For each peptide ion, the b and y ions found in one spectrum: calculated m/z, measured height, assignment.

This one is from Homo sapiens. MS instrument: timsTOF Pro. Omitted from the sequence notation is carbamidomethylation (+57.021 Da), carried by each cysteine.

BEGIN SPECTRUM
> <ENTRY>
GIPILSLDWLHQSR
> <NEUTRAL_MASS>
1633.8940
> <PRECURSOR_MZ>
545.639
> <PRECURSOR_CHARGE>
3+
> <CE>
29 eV
#mz	Relative intensity	annotation
732.902	100.0	y12(2+)
571.291	80.3	y9(2+)
527.268	74.5	y4
471.233	73.7	y7(2+)
264.138	67.1	y4(2+)
684.375	63.5	y11(2+)
1254.659	63.5	y10
627.833	62.1	y10(2+)
1054.543	55.5	y8
1141.575	53.3	y9
381.250	52.5	b4
390.210	52.5	y3
640.353	51.8	y5
826.432	48.2	y6
262.151	46.7	y2
941.459	39.4	y7
527.775	38.7	y8(2+)
320.680	16.8	y5(2+)
END SPECTRUM

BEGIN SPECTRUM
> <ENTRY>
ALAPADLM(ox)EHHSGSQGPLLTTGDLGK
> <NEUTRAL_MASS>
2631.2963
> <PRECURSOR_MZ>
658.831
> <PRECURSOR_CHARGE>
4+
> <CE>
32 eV
#mz	Relative intensity	annotation
590.314	100.0	y6
691.362	59.9	y7
507.795	52.9	y10(2+)
914.936	51.8	b18(2+)
804.446	47.7	y8
809.868	37.2	b16(2+)
317.218	31.4	y3
917.458	26.7	y18(2+)
489.267	16.3	y5
717.328	12.8	b14(2+)
1014.583	7.0	y10
END SPECTRUM

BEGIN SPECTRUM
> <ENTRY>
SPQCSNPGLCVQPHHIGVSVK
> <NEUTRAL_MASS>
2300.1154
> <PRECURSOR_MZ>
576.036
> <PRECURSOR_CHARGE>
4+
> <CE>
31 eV
#mz	Relative intensity	annotation
438.756	100.0	y8(2+)
739.446	62.4	y7
473.181	61.5	b4
370.227	55.6	y7(2+)
313.151	55.1	b3
674.256	54.3	b6
246.181	50.9	y2
941.415	47.9	b9
973.558	47.4	y9
737.403	45.3	y13(2+)
487.283	44.0	y9(2+)
489.303	42.7	y5
602.387	42.7	y6
814.440	40.2	y15(2+)
551.312	39.7	y10(2+)
828.331	32.1	b8
876.505	32.1	y8
333.213	30.8	y3
432.282	29.1	y4
680.861	27.8	y12(2+)
765.914	25.2	y14(2+)
1530.821	24.8	y14
560.213	23.9	b5
1200.685	16.7	y11
END SPECTRUM

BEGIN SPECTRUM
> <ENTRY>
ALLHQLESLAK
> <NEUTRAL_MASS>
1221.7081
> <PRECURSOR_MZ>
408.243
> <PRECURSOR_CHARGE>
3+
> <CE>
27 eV
#mz	Relative intensity	annotation
418.266	100.0	y4
892.489	77.6	b8
463.259	75.7	y8(2+)
676.414	75.7	b6
788.451	72.9	y7
563.330	59.8	b5
660.393	56.1	y6
925.510	53.3	y8
547.309	40.2	y5
END SPECTRUM

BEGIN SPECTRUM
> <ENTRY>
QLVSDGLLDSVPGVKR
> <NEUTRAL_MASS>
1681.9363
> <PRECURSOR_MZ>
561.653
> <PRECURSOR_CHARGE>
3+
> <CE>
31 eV
#mz	Relative intensity	annotation
556.357	100.0	y5
543.277	96.5	b5
970.568	89.4	y9
459.304	80.0	y4
857.484	76.5	y8
655.425	56.5	y6
742.457	40.0	y7
628.354	29.4	y12(2+)
826.467	12.9	b8
END SPECTRUM

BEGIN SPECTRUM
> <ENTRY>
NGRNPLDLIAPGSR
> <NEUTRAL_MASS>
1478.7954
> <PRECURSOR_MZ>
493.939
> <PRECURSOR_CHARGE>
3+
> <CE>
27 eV
#mz	Relative intensity	annotation
416.225	100.0	y4
384.193	69.9	b7(2+)
487.262	67.7	y5
319.172	66.9	y3
767.379	63.9	b7
653.349	47.4	b13(2+)
442.216	44.4	b4
828.457	34.6	y8
600.346	27.8	y6
880.464	23.3	b8
END SPECTRUM

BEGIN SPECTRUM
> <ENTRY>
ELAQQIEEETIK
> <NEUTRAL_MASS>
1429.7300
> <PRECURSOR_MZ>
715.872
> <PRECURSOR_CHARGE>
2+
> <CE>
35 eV
#mz	Relative intensity	annotation
314.171	100.0	b3
442.230	91.7	b4
812.415	82.7	b7
748.372	76.0	y6
260.197	73.5	y2
861.456	72.7	y7
361.245	69.4	y3
570.288	67.8	b5
490.287	59.5	y4
683.372	48.8	b6
1070.500	47.1	b9
1171.548	44.6	b10
619.330	43.8	y5
1117.573	42.1	y9
989.515	38.0	y8
1188.611	32.2	y10
END SPECTRUM

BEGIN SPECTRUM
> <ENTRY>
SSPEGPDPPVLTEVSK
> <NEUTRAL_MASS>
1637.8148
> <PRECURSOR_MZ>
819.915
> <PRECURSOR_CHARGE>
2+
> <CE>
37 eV
#mz	Relative intensity	annotation
676.388	100.0	y6
969.562	94.0	y9
462.256	91.6	y4
458.188	90.4	b5
1238.663	86.8	y12
767.321	85.5	b8
775.456	72.3	y7
670.268	71.1	b7
401.167	67.5	b4
872.509	61.4	y8
563.304	55.4	y5
1181.641	21.7	y11
END SPECTRUM

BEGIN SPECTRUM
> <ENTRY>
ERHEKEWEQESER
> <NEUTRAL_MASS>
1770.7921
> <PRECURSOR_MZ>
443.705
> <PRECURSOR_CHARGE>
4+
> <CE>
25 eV
#mz	Relative intensity	annotation
391.194	100.0	y3
520.236	91.7	y4
498.238	56.2	b7(2+)
340.677	53.6	b5(2+)
423.210	49.5	b3
405.199	43.3	b6(2+)
304.162	39.7	y2
286.151	37.1	b2
562.760	36.6	b8(2+)
626.789	35.6	b9(2+)
324.651	34.5	y5(2+)
648.295	34.0	y5
809.390	32.5	b6
552.253	22.2	b4
680.347	14.4	b5
END SPECTRUM

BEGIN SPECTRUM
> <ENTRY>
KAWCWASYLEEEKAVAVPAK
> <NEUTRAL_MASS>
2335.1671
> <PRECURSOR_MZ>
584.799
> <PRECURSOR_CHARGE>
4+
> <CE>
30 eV
#mz	Relative intensity	annotation
366.668	100.0	b5(2+)
723.896	97.3	y13(2+)
386.219	91.1	b3
485.308	91.1	y5
802.930	90.2	y15(2+)
642.364	87.5	y12(2+)
1104.543	79.4	y19(2+)
767.412	77.7	y14(2+)
315.203	68.8	y3
414.271	67.9	y4
584.377	66.9	y6
655.414	66.9	y7
783.509	64.3	y8
732.329	49.1	b5
546.249	46.4	b4
803.366	32.2	b6
912.551	22.3	y9
1041.594	20.5	y10
END SPECTRUM

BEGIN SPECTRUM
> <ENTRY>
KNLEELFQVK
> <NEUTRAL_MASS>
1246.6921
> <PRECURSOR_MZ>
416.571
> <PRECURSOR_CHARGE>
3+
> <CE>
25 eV
#mz	Relative intensity	annotation
521.308	100.0	y4
763.435	91.6	y6
614.314	67.9	b5
356.229	58.4	b3
374.240	46.3	y3
634.392	27.9	y5
485.272	23.2	b4
727.398	18.9	b6
503.284	10.5	y8(2+)
END SPECTRUM